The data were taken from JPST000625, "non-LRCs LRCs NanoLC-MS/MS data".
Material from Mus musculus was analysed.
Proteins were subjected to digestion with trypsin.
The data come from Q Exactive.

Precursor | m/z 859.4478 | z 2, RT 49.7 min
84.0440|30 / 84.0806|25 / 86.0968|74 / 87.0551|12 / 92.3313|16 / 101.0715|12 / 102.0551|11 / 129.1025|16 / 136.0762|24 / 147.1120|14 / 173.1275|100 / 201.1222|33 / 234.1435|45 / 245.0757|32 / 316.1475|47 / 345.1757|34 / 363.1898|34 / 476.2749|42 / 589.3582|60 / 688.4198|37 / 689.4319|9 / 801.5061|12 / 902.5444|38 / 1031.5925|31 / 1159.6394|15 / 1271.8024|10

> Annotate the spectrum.
y1 +K	147.1120
y2 +S	234.1435
y3 +E	363.1898
y4 +L	476.2749
y5 +L	589.3582
y6 +V	688.4198
y7 +I	801.5061
y8 +T	902.5444
y9 +E	1031.5925
y10 +Q	1159.6394
b2 +SL	201.1222
b3 +D	316.1475
y1-H2O	129.1025
y3-H2O	345.1757
a2	173.1275
internal-DE	245.0757
imm. E-H2O	84.0440
imm. K-NH3	84.0806
imm. L/I	86.0968
imm. N	87.0551
imm. Q	101.0715
imm. E	102.0551

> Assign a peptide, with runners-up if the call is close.
SLDENQETIVLLESK
Probability correct: 99%

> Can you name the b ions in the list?
b2 and b3.

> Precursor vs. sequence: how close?
The mass error is +1.7 ppm, as the calculated m/z is 859.4464.

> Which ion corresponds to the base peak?
What appears at m/z 173.1275 is a2, namely the first 2 residues (SL), charge 1+, minus CO.

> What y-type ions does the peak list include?
y1, y2, y3, y4, y5, y6, y7, y8, y9 and y10.